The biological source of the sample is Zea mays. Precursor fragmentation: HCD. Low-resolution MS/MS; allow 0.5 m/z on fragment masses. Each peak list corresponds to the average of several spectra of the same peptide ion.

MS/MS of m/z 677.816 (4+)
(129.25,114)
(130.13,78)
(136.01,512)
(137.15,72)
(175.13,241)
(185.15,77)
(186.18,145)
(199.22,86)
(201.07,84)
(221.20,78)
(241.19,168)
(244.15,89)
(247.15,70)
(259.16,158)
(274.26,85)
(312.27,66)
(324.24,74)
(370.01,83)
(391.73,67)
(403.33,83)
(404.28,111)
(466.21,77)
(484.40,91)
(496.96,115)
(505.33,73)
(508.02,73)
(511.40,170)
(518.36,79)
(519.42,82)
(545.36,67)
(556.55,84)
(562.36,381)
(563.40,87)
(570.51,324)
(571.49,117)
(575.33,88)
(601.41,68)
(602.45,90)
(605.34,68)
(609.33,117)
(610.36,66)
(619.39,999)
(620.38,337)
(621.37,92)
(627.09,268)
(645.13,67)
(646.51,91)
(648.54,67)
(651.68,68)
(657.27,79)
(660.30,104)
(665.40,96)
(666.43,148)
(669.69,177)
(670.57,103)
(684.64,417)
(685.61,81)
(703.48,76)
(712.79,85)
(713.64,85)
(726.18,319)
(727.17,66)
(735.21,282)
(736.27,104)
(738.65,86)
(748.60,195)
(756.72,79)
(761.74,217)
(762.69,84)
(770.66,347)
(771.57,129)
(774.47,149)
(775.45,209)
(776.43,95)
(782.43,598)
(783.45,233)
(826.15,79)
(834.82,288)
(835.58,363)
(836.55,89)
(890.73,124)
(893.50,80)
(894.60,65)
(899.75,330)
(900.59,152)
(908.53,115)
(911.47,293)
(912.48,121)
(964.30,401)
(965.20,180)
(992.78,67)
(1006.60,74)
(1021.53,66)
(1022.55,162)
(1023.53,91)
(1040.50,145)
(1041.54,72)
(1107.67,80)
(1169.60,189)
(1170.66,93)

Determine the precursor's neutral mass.
2707.235 Da, obtained as 4 × (m/z − 1.00728).

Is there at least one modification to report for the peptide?
None.

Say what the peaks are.
175.13 (y1); 404.28 (y3); 505.33 (y4); 562.36 (y5); 619.39 (y6); 782.43 (y7); 391.73 (y7^2+); 911.47 (y8); 1040.50 (y9); 1169.60 (y10); 511.40 (b4); 496.96 (b9^2+); 570.51 (b10^2+); 627.09 (b11^2+); 684.64 (b12^2+); 735.21 (b13^2+); 770.66 (b14^2+); 899.75 (b16^2+); 964.30 (b17^2+); 545.36 (y5-NH3); 601.41 (y6-H2O); 893.50 (y8-H2O); 1022.55 (y9-H2O); 726.18 (b13-H2O^2+); 826.15 (b15-H2O^2+); 129.25 (a1); 136.01 (Y immonium); 563.40 (y5 M+1); 620.38 (y6 M+1); 783.45 (y7 M+1); 912.48 (y8 M+1); 1041.54 (y9 M+1); 1170.66 (y10 M+1)

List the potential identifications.
RKPEPPETGFLDTAEEEYGGTNDR
Chance of being right: 99%
Lower-ranked matches: n/a

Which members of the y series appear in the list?
y1, y3, y4, y5, y6, y7, y8, y9 and y10.

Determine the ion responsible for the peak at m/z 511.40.
The peak at m/z 511.40 is b4: the first 4 residues (RKPE), charge 1+.

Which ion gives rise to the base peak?
m/z 619.39 is assigned as y6, that is, the last 6 residues (GGTNDR), charge 1+.

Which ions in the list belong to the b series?
b4, b9, b10, b11, b12, b13, b14, b16 and b17.